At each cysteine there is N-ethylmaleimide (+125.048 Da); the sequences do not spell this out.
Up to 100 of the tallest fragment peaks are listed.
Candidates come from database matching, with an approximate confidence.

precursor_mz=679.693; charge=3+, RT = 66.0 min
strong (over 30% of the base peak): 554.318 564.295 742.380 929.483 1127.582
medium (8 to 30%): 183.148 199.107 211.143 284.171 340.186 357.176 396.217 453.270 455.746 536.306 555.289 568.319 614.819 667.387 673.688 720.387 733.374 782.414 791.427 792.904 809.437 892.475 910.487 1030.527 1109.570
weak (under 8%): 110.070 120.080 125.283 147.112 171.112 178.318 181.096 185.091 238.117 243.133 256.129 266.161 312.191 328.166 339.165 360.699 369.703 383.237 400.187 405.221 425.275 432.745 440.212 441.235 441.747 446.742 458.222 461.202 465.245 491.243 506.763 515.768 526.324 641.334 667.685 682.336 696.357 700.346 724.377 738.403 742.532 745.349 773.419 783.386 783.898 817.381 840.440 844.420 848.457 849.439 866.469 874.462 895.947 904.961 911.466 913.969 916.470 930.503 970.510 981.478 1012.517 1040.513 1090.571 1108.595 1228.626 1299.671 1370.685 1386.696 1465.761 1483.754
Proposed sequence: PLELTPSATPTFDVNAVHK, 99%
Mods: none | Calculated monoisotopic mass: 2036.0579 Da | Bonds covered: 17 of 18 | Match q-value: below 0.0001 | Precursor neutral mass: 2036.057 Da | Residues the ladder does not order: N15-A16
Interpreted peaks: imm(H) 110.070, imm(F) 120.080, y1 147.112, internal-AV 171.112, internal-TP-H2O 181.096, a2 183.148, internal-PS 185.091, internal-TP 199.107, b2 211.143, internal-PSA-H2O 238.117, internal-LE 243.133, internal-PSA 256.129, y2-H2O 266.161, y2 284.171, a3 312.191, b3 340.186, internal-TPSA 357.176, y3 383.237, a4 425.275, internal-ELTP 441.235, b4 453.270, internal-PTFD 461.202, y8²⁺ 465.245, y9-H2O²⁺ 506.763, y9²⁺ 515.768, a5 526.324, b5-H2O 536.306, b5 554.318, y10-H2O²⁺ 555.289, y10²⁺ 564.295, y5 568.319, y11²⁺ 614.819, y12-H2O²⁺ 641.334, y6 667.387, precursor-H2O³⁺ 673.688, b7-H2O 720.387, y14-H2O²⁺ 733.374, b7 738.403, y14²⁺ 742.380, y7 782.414, y15-H2O²⁺ 783.898, b8-H2O 791.427, y15²⁺ 792.904, b8 809.437, y16-H2O²⁺ 840.440, y16²⁺ 849.439, b9-H2O 892.475, y17-H2O²⁺ 904.961, b9 910.487, y8-H2O 911.466, y17²⁺ 913.969, y8 929.483, y18²⁺ 970.510, y9-H2O 1012.517, y9 1030.527, b11-H2O 1090.571, b11 1108.595, y10-H2O 1109.570, y10 1127.582, y11 1228.626, y12 1299.671, b13 1370.685, y13 1386.696, y14 1483.754

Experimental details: Species in the dataset: Yarrowia lipolytica and Rhodotorula toruloides. Protease: trypsin. The fragments were produced by HCD.